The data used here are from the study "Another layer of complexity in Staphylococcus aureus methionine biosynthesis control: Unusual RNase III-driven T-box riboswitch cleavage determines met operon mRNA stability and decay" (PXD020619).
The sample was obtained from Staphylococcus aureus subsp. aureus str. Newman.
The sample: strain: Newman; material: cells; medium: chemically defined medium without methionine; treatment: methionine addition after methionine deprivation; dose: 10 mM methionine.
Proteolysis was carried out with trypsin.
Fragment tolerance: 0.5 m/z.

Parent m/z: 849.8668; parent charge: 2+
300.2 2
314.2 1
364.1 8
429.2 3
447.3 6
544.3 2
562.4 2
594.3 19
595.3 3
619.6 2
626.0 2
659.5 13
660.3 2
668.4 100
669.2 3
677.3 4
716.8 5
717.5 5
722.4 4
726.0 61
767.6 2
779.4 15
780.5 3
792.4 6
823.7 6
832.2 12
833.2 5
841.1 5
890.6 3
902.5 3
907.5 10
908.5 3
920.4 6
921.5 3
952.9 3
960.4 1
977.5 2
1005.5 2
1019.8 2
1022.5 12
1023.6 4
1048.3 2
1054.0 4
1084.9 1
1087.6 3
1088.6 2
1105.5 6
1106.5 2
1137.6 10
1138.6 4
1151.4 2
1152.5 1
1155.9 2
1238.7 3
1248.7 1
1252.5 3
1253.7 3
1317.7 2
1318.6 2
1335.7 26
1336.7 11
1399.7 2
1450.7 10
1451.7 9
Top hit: TFDPTDDQGQFFDR[+10.0083]
Est. probability: 0.99
Mods: a heavy SILAC label on R14; Chemical formula: C68[13C]6H101N15[15N]4O27; Calculated monoisotopic mass: 1697.7197 Da; Mass error: -0.4 ppm; Matched intensity: 83%; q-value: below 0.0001; Protein match: Peptide methionine sulfoxide reductase MsrA 2 (msrA2, P65445); Position in protein: 78-91; Species: Staphylococcus aureus; Order taken from the database: T1-F2, D13-R14
Assigned peaks:
- 300.2: y2
- 364.1: b3
- 447.3: y3
- 544.3: b5-H2O
- 562.4: b5
- 594.3: y4
- 595.3: y4 M+1
- 659.5: y11-H2O²⁺ or b6-H2O
- 668.4: y11²⁺
- 677.3: b6
- 722.4: y5
- 726.0: y12²⁺
- 779.4: y6
- 780.5: y6 M+1
- 792.4: b7
- 841.1: prec-H2O²⁺
- 902.5: b8-H2O
- 907.5: y7
- 908.5: y7 M+1
- 920.4: b8
- 921.5: b8 M+1
- 960.4: b9-NH3
- 977.5: b9
- 1005.5: y8-NH3
- 1022.5: y8
- 1023.6: y8 M+1
- 1087.6: b10-H2O
- 1105.5: b10
- 1106.5: b10 M+1
- 1137.6: y9
- 1138.6: y9 M+1
- 1238.7: y10
- 1252.5: b11
- 1317.7: y11-H2O
- 1335.7: y11
- 1336.7: y11 M+1
- 1399.7: b12
- 1450.7: y12
- 1451.7: y12 M+1